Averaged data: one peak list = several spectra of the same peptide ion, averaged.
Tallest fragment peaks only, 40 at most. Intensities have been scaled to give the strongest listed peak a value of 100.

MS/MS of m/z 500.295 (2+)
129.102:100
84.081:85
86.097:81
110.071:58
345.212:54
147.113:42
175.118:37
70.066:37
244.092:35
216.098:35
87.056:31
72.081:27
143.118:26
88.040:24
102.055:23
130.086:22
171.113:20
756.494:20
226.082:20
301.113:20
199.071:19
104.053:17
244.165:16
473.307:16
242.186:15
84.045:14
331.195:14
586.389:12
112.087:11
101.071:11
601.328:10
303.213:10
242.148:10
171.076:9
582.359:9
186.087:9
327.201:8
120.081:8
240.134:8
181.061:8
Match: NEGIIKPTK (0.99)
Elemental formula: C44H78N12O14; Monoisotopic mass: 998.5760 Da; Matched intensity: 69%; Protein: Cadherin-5 (Cdh5, P55284); Position in protein: 313-321; Order taken from the database: N1-E2, P7-T8
Matched peaks: Imm-P = 70.066 | Imm-E-H2O = 84.045 | Imm-K-NH3 = 84.081 | Imm-L/I = 86.097 | a1 = 87.056 | Imm-E = 102.055 | y1-H2O = 129.102 | y1-NH3 = 130.086 | GI-CO internal = 143.118 | y1 = 147.113 | GI internal = 171.113 | a2 = 216.098 | b2-H2O = 226.082 | IK internal = 242.186 | b2 = 244.092 | b3 = 301.113 | y3-H2O = 327.201 | y3 = 345.212 | y4 = 473.307 | y5 = 586.389 | y7 = 756.494

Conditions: Sample organism: Mus musculus. Precursor fragmentation: HCD.